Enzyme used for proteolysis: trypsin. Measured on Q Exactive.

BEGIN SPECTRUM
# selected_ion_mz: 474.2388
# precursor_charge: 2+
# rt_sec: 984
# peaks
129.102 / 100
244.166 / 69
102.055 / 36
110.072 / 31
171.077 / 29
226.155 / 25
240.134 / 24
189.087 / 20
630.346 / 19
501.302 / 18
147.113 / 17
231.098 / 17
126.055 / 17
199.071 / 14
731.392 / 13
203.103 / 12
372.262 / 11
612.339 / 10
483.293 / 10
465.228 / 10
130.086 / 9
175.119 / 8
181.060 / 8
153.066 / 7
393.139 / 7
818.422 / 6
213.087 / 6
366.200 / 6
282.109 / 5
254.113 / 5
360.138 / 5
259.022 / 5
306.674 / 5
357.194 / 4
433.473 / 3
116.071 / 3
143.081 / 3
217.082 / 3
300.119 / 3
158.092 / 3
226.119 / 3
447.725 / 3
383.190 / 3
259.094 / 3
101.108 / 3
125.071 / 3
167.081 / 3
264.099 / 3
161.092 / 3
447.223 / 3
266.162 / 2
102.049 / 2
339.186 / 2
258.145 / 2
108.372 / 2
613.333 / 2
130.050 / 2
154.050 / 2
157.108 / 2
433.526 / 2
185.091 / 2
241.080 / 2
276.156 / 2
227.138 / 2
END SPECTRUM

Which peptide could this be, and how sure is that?
1. ESTEEKPK	99%

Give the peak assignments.
- y1, 147.11
- y2, 244.17
- y3, 372.26
- y4, 501.30
- y5, 630.35
- y6, 731.39
- y6^2, 366.20
- y7, 818.42
- b2, 217.08
- y1-H2O, 129.10
- y1-NH3, 130.09
- y2-H2O, 226.16
- y2-NH3, 227.14
- y4-H2O, 483.29
- y5-H2O, 612.34
- y5-H2O^2, 306.67
- y6-H2O^2, 357.19
- b2-H2O, 199.07
- b3-H2O, 300.12
- a1, 102.06
- a2, 189.09
- parent-H2O^2, 465.23
- internal TE-CO, 203.10
- internal TE-H2O, 213.09
- internal TE, 231.10
- internal EK-H2O, 240.13
- internal EE-H2O, 241.08
- internal EK, 258.15
- internal EE, 259.09
- internal TEE, 360.14
- immonium K, 101.11

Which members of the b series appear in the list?
b2.

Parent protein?
Brain acid soluble protein 1 (Basp1, Q91XV3), residues 53 to 60.

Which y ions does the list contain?
y1, y2, y3, y4, y5, y6 and y7.